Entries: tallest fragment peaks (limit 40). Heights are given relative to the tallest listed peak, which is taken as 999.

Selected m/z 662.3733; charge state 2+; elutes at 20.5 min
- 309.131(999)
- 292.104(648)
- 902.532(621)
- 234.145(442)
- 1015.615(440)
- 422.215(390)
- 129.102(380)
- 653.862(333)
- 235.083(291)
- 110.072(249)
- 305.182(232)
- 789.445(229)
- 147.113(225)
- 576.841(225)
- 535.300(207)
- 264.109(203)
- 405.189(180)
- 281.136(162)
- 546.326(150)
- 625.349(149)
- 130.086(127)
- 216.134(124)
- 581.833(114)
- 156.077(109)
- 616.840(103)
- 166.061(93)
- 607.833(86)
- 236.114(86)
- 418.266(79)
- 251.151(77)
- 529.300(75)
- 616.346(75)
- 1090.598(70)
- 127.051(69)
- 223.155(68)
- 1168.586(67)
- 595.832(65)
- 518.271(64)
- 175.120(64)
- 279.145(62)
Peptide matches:
1. [+57.0215]-NHIIKDQLASK: 85%
Modifications: carbamidomethylation on the N-terminus | Monoisotopic mass: 1322.7306 Da | Share of listed intensity explained: 81% | Precursor neutral mass: 1322.732 Da
Marked peaks: 110.072 imm. H, 129.102 y1-H2O, 130.086 y1-NH3, 147.113 y1, 216.134 y2-H2O, 223.155 int HI-CO, 234.145 y2, 251.151 int HI, 281.136 a2, 292.104 b2-NH3, 305.182 y3, 309.131 b2, 405.189 b3-NH3, 418.266 y4, 422.215 b3, 518.271 b4-NH3, 529.300 y5-NH3, 535.300 b4, 546.326 y5, 576.841 y10^2+, 653.862 precursor-NH3^2+, 789.445 y7, 902.532 y8, 1015.615 y9, 1090.598 b9

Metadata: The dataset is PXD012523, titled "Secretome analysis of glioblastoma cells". Sample: Homo sapiens. Conditions of this sample: strain: LN308 glioblastoma cell line; material: conditioned medium (secretome); medium: serum-free DMEM; extract: ethanol-precipitated proteins, tryptic digest. Protease for the digest: trypsin. Run on Q Exactive, fragmented with HCD.